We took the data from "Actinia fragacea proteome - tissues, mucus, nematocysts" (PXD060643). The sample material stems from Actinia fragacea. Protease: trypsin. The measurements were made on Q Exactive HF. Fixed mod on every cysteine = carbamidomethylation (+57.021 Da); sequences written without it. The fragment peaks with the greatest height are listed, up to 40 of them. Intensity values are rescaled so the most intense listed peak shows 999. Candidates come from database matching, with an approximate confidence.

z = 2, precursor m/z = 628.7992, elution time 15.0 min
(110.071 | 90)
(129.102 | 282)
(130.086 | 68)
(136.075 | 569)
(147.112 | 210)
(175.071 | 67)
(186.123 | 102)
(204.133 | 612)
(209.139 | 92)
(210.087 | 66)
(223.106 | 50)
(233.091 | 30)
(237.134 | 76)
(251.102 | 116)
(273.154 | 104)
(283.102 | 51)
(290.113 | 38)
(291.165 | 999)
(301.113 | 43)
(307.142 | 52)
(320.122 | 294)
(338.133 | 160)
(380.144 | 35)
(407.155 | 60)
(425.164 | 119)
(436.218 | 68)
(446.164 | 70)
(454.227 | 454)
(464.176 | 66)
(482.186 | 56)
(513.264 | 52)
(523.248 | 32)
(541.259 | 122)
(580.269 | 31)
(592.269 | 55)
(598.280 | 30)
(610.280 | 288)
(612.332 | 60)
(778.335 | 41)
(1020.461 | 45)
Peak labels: [(147.112, "y1 +K"), (307.142, "y2 +C"), (778.335, "y7"), (1020.461, "y9 +EI"), (237.134, "b2 +HV"), (129.102, "y1-H2O"), (130.086, "y1-NH3"), (290.113, "y2-NH3"), (209.139, "a2"), (110.071, "immonium H")]
Putative IDs:
- HVEITGPTDCK 0.90
Mods: only the fixed ones
Chemical formula: C52H85N15O19S
Calculated monoisotopic mass: 1255.5867 Da
Precursor error: -2.3 ppm
Share of listed intensity explained: 17%
Backbone bonds with an ion: 4 of 10
Source protein: Malate synthase (LOC116307235, A0A6P8J861)
Measured neutral mass: 1255.584 Da